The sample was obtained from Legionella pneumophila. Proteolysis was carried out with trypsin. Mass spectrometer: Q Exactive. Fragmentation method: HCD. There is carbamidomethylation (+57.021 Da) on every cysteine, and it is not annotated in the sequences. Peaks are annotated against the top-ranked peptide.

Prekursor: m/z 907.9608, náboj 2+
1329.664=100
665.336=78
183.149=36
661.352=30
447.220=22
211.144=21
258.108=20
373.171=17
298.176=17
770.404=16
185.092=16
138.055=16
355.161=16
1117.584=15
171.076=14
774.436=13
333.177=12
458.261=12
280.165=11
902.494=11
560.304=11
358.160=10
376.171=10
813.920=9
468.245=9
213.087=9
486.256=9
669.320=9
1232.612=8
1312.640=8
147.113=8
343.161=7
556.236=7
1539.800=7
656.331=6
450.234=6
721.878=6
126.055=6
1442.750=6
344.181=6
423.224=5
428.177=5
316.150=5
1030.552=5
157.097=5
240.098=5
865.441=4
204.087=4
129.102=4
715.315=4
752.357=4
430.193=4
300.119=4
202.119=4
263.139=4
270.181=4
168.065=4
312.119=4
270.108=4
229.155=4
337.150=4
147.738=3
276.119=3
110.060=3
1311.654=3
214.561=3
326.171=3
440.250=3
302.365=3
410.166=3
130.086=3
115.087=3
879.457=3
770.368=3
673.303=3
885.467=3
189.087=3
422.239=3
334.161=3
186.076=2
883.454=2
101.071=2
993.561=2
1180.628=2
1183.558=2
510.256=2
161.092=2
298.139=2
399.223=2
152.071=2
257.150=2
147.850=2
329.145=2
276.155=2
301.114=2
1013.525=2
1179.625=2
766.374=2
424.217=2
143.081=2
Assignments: y1 +K = 147.113; y2 +E = 276.155; y3 +G = 333.177; y4 +N = 447.220; y5 +I = 560.304; y6 +T = 661.352; y7 +I = 774.436; y8 +Q = 902.494; y9 +Q = 1030.552; y10 +S = 1117.584; y11 +D = 1232.612; y12 +P = 1329.664; y12++ = 665.336; y13 +L = 1442.750; y13++ = 721.878; y14 +P = 1539.800; y14++ = 770.404; y15++ +S = 813.920; b2 +ST = 189.087; b3 +S = 276.119; b4 +P = 373.171; b5 +L = 486.256; y1-H2O = 129.102; y1-NH3 = 130.086; y3-NH3 = 316.150; y4-NH3 = 430.193; y8-NH3 = 885.467; y9-NH3 = 1013.525; y12-H2O = 1311.654; y12-NH3 = 1312.640; y12-H2O++ = 656.331; b2-H2O = 171.076; b3-H2O = 258.108; b4-H2O = 355.161; b5-H2O = 468.245; a2 = 161.092; a5 = 458.261; SP-CO internal = 157.097; PL-CO internal = 183.149; SP internal = 185.092; PL internal = 211.144; PD internal = 213.087; SPL-H2O internal = 280.165; SPL internal = 298.176; PDS internal = 300.119; NGE internal = 301.114; LPD internal = 326.171; TSPL internal = 399.223; PLPD internal = 423.224; PDSQ internal = 428.177; PLPDS internal = 510.256; PDSQQ internal = 556.236; PDSQQI internal = 669.320; immonium Q = 101.071
Top candidate: STSPLPDSQQITINGEK, probability 0.99
Mods: none
Molecular formula: C76H127N21O30
Monoisotopic mass: 1813.9058 Da
Matched intensity: 79%
Bonds covered: 15 of 16
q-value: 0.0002
Source protein: MlaE family lipid ABC transporter permease subunit (JBJ86_09745, A0AAN5T132)
Location: 36-52
Species: Legionella pneumophila
Neutral mass: 1813.907 Da
Specificity: one end was not made by the enzyme